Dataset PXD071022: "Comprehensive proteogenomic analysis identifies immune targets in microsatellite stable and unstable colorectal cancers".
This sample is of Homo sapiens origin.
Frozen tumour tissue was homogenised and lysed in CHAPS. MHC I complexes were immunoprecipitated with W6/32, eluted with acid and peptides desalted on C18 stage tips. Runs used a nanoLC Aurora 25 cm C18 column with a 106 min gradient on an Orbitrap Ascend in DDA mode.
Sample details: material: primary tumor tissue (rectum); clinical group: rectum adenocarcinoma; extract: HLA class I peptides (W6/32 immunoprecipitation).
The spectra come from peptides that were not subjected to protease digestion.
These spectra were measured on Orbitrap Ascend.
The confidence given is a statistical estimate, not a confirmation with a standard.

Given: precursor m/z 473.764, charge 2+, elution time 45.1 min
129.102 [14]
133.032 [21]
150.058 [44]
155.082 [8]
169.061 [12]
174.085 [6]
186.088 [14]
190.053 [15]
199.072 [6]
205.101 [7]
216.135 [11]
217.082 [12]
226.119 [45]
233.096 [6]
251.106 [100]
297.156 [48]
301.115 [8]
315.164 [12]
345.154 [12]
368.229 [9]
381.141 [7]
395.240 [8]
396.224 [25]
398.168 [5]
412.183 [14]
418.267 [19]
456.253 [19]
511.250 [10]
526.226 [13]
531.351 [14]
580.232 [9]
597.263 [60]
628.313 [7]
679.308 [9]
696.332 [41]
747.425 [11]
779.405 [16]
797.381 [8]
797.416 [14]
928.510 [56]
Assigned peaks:
mz,ion
418.267,y4
531.351,y5 +I
747.425,y7 +SE
398.168,b4-H2O
511.250,b5-H2O
797.416,b8-H2O
Peptide candidates: {"QASEISKAL": "high"}
PTMs: none
Molecular formula: C40H71N11O15
Monoisotopic mass: 945.5131 Da
Explained intensity: 10%
Backbone bonds with an ion: 3 of 8
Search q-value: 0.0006
Source protein: 3'-5' exoribonuclease HELZ2 (HELZ2, Q9BYK8)
Location: 2774-2782
Observed mass: 945.513 Da
Order taken from the database: Q1-A2, S3-E4, S6-L9
Further peaks fit a co-eluting peptide: NADPQAVTM, charge 2, m/z 473.72; its peaks: y1 150.058, b2 186.088, y2 251.106, b3 301.115, b5 526.226, b6 597.263, b7 696.332, b8 797.381